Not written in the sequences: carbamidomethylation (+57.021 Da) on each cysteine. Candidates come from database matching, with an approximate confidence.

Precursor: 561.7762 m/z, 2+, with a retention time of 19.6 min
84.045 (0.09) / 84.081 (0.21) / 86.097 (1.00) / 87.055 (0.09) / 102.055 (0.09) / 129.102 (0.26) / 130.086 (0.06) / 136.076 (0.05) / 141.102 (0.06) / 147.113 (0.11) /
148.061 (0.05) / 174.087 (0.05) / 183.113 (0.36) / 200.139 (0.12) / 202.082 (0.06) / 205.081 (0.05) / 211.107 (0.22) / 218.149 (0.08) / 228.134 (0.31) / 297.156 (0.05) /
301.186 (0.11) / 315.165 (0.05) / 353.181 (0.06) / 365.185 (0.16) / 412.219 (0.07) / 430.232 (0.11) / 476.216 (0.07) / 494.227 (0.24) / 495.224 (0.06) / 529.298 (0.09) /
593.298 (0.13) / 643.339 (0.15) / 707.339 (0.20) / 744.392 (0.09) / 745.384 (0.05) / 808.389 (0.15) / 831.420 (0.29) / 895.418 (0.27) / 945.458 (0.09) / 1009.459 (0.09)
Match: LNSTNVEM(+15.99)AK, 0.99
Chemical formula: C45H79N13O18S
Calculated mass: 1121.5387 Da
Matched intensity: 86%
Bonds covered: 9 of 9
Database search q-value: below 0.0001
Neutral mass: 1121.538 Da
Fragment annotation:
imm L/I: 86.097
b2+: 228.134
y8-CH4SO+: 831.420
y8+: 895.418
y1-H2O+: 129.102
y4+: 494.227
b2-NH3+: 211.107
imm K-NH3: 84.081
y6+: 707.339
y3+: 365.185
y7+: 808.389
y6-CH4SO+: 643.339
y5+: 593.298
a2+: 200.139
y4-CH4SO+: 430.232
y1+: 147.113
y3-CH4SO+: 301.186
y9+: 1009.459
y9-CH4SO+: 945.458
y5-CH4SO+: 529.298
imm E-H2O: 84.045
y7-CH4SO+: 744.392
imm N: 87.055
imm E: 102.055
y2+: 218.149
y4-H2O+: 476.216
y1-NH3+: 130.086
NS internal: 202.082
b3+: 315.165
y5++: 297.156
NS-CO internal: 174.087

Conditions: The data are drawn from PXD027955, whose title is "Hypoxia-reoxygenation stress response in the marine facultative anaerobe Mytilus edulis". The biological source of the sample is Mytilus edulis. Recorded for this sample: material: digestive gland mitochondria; extract: phosphoprotein enrichment; treatment: normoxic control. Enzyme used for proteolysis: trypsin. Acquisition was done on Q Exactive.